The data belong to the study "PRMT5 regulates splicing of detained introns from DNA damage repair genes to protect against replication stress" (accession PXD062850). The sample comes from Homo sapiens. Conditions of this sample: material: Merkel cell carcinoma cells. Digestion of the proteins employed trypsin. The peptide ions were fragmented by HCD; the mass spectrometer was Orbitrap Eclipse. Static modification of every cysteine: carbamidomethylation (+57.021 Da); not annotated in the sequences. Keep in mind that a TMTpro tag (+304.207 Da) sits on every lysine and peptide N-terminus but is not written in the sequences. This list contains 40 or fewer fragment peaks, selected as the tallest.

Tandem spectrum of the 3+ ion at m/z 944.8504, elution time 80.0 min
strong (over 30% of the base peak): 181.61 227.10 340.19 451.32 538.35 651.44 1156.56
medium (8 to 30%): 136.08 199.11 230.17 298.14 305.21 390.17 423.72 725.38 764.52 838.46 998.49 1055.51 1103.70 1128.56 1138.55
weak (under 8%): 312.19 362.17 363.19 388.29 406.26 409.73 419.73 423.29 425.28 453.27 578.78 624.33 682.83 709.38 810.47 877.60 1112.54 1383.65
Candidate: TW(+31.99)TLCGTPEYLAPEIILSK (90%)
PTMs: dioxidation on W2; Formula: C117[13C]14H208N24[15N]4O38S; Calculated mass: 2831.5276 Da; Matched intensity: 79%; Precursor neutral mass: 2831.529 Da; Residues the ladder does not order: P8-A12, P13-E14
Fragment ions:
y1 451.32
y2 538.35
y3 651.44
y4 764.52
y5 877.60
y7 1103.70
b1 406.26
b2 624.33
b3 725.38
b4 838.46
b5 998.49
b6 1055.51
b7 1156.56
b7-H2O 1138.55
a4 810.47
a7 1128.56
internal-TP 199.11
internal-PE 227.10
internal-APE 298.14
internal-PEI 340.19
internal-PEY 390.17
internal-PEII 453.27
immonium Y 136.08
whole tag 305.21